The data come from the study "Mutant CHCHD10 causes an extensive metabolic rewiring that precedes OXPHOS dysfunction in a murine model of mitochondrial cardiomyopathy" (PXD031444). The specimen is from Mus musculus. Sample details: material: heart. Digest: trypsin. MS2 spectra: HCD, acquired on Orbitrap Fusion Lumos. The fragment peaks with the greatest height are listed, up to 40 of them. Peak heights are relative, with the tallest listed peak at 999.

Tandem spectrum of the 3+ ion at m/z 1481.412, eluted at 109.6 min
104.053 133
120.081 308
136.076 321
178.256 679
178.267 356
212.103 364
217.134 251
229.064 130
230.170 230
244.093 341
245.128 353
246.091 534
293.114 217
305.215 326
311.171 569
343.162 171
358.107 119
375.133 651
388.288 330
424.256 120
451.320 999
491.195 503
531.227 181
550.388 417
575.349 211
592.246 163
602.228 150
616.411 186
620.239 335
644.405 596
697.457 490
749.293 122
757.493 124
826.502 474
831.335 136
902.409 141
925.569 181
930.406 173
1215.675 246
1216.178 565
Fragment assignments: 451.320 y1; 375.133 b3; 644.405 int PNK[TMTpro]; 311.171 int PNV; 1216.178 y15^2 iso1; 246.091 b2; 491.195 int PFMD; 697.457 y3; 826.502 y4; 550.388 y2; 212.103 int PN; 245.128 int PF; 244.093 int NE; 620.239 int PFMDE; 305.215 tag ion; 136.076 immonium Y; 120.081 immonium F; 217.134 int PF-CO; 1215.675 y15^2; 293.114 int YE; 575.349 y7-H2O^2; 531.227 b5; 925.569 y5; 343.162 int NEV; 104.053 immonium M; 229.064 b2-NH3; 757.493 int IPNK[TMTpro]; 424.256 int PNVI; 358.107 b3-NH3
First choice: MNEVGFYEPFMDEPNVIPNK[TMTpro]PYTEEELVEFVK[TMTpro]
Conf.: fairly high, 90%
Also possible: -
Formula: C192[13C]14H307N39[15N]4O61S2; Theoretical neutral mass: 4441.2035 Da; Cleavages seen: 9 of 31; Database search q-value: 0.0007; Source protein: Calsequestrin-2 (Casq2, O09161); Location: 211-242; Species: Mus musculus; Measured neutral mass: 4441.214 Da; Residues the ladder does not order: M1-N2, V4-G5, F6-I17, P18-L27